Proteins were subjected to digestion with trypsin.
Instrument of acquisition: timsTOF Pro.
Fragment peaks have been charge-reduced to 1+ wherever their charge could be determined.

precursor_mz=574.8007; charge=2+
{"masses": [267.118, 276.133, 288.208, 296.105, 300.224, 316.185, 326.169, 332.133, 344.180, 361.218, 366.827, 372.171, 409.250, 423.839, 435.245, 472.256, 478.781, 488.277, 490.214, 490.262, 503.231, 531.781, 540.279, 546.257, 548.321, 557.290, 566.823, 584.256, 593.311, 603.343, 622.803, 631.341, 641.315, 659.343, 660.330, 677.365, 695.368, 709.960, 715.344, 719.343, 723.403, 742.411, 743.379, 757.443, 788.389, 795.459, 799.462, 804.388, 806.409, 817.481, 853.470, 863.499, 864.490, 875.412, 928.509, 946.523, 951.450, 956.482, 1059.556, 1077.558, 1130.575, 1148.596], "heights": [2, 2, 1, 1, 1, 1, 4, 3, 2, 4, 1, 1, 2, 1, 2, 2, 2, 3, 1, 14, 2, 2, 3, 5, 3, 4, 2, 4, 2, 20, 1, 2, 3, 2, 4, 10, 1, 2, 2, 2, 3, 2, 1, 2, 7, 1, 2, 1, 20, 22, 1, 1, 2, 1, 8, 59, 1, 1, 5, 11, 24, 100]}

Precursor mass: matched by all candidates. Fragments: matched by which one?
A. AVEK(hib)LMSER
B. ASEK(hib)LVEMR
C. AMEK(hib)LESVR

Option: C; peptide: AMEK(hib)LESVR. b and y ions matched: 1 for A, 1 for B and 12 for C.

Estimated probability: 0.90
Annotated peaks:
mz,ion
1148.596,precursor
946.523,y7
817.481,y6
603.343,y5
490.262,y4
1077.558,y8
928.509,y7-H2O
788.389,b6
1059.556,y8-H2O
546.257,b4
361.218,y3
326.169,int. EK(hib)-H2O
332.133,b3
799.462,y6-H2O
344.180,int. EK(hib)
409.250,y6 2+
659.343,b5
472.256,y4-H2O
875.412,b7
956.482,b8-H2O
316.185,int. EK(hib)-CO